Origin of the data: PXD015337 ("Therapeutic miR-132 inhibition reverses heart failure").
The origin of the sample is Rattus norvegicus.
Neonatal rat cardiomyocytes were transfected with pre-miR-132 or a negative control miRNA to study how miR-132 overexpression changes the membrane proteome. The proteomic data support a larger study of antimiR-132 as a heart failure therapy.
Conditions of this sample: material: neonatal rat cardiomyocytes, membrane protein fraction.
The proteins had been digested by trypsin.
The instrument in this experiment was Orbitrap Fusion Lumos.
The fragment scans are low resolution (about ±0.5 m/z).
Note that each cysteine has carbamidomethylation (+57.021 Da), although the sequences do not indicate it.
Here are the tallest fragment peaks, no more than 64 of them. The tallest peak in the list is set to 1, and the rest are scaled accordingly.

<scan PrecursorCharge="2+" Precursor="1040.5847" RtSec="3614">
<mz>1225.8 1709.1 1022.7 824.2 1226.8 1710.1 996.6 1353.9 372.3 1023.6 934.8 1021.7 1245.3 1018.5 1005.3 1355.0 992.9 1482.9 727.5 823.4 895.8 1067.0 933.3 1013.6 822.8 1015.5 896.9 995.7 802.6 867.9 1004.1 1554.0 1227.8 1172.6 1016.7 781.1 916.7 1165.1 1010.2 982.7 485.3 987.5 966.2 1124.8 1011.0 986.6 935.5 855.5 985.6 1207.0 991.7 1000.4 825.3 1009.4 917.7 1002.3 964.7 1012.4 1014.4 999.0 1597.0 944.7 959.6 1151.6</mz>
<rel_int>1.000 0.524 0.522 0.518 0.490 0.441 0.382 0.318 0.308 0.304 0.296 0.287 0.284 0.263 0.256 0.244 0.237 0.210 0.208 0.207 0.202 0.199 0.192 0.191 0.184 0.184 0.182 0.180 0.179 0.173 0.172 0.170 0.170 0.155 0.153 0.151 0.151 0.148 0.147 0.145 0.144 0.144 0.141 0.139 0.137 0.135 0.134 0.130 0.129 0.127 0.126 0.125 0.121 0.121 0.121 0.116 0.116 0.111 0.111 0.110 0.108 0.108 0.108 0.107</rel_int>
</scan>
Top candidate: IVWQAEKPVLQMTALPQK (90%)
Modified residues: none
Formula: C96H158N24O25S
Error: -0.1 ppm
Explained intensity: 33%
Bond coverage: 7 of 17
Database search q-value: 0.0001
Annotation: 372.3 y(3)+ | 485.3 y(4)+ | 727.5 b(6)+ | 855.5 b(7)+ | 916.7 y(8)+ | 935.5 b(8)-NH3+ | 1225.8 y(11)+ | 1226.8 y(11)+ M+1 | 1353.9 y(12)+ | 1355.0 y(12)+ M+1 | 1482.9 y(13)+ | 1554.0 y(14)+ | 1709.1 b(15)+ | 1710.1 b(15)+ M+1